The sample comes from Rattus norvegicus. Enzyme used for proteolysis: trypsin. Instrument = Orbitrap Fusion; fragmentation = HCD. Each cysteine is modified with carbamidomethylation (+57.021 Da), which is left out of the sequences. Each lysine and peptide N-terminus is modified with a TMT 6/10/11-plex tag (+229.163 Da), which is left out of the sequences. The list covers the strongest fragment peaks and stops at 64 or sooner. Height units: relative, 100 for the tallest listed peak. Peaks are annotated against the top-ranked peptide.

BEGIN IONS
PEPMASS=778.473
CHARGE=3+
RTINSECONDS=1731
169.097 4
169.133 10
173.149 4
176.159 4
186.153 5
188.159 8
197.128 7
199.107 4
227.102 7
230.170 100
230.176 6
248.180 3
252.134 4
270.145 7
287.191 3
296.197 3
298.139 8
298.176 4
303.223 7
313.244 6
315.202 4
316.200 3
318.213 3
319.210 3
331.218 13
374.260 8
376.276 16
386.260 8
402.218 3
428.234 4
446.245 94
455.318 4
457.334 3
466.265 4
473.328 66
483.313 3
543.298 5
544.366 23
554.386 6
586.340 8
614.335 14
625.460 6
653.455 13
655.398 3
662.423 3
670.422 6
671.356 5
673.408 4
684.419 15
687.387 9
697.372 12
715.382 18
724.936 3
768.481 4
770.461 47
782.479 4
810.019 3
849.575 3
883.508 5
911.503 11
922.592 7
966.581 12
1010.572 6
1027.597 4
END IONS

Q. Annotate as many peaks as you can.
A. 376.276: y1; 473.328: y2; 544.366: y3; 673.408: y4; 770.461: y5; 966.581: y7; 662.423: y8++; 810.019: y11++; 331.218: b1; 446.245: b2; 543.298: b3; 614.335: b4; 715.382: b5; 911.503: b7; 1010.572: b8; 684.419: b9++; 782.479: b11++; 455.318: y2-H2O; 655.398: y4-H2O; 428.234: b2-H2O; 697.372: b5-H2O; 303.223: a1; 586.340: a4; 687.387: a5; 883.508: a7; 169.097: internal PA; 169.133: internal PV-CO; 197.128: internal PV; 199.107: internal TP; 227.102: internal PE; 252.134: internal PAT-H2O; 270.145: internal PAT; 296.197: internal PVV; 298.139: internal PEA; 298.176: internal TPV; 457.334: internal VK; 466.265: internal PATPV; 554.386: internal VKP; 653.455: internal PVVK; 849.575: internal PVVKPV; 230.170: whole tag

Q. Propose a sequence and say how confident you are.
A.
1. TDPATPVVKPVPEAPK (secure, 99%)

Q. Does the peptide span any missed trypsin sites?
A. No missed sites.

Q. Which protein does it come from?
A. Protein bassoon (Bsn, O88778), residues 639 to 654.

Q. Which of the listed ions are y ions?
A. y1, y2, y3, y4, y5, y7, y8 and y11.

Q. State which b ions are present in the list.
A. b1, b2, b3, b4, b5, b7, b8, b9 and b11.